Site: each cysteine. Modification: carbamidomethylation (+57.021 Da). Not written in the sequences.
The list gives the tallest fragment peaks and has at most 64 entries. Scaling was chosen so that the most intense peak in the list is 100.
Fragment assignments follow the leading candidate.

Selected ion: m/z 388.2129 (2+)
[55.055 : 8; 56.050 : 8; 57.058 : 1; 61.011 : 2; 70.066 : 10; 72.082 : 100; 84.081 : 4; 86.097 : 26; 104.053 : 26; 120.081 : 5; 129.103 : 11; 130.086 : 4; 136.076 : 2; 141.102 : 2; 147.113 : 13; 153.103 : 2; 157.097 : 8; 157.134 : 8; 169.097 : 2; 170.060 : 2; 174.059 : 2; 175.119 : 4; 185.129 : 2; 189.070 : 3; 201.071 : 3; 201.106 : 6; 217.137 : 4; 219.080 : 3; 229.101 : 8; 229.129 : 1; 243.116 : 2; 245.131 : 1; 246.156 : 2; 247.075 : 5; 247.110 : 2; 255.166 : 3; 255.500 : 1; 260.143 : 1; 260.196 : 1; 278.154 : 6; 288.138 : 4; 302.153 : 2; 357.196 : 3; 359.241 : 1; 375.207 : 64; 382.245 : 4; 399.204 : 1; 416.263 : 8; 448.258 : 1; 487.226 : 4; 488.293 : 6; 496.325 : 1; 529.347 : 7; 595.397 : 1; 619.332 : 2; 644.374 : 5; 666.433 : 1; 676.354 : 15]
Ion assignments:
y1 175.119
y2 246.156
y3 359.241
y4 416.263
y5 529.347
y6 644.374
b2 247.075
y2-17 229.129
a2 219.080
Imm-L/I 86.097
Imm-M 104.053
Matches: {"MDLGIAR": "90%"}
Calculated mass: 774.4058 Da
Precursor mass error: +7.0 ppm
Explained intensity: 20%
Backbone bonds with an ion: 6 of 6
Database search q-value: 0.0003
Protein's organism: Segatella baroniae
Precursor neutral mass: 774.411 Da
Order taken from the database: none

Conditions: Organism(s): Segatella baroniae B14. Sample details: strain: B14; material: cells; medium: M2-B. Protease used: trypsin. For these measurements the instrument was Q Exactive HF and fragmentation was done by HCD.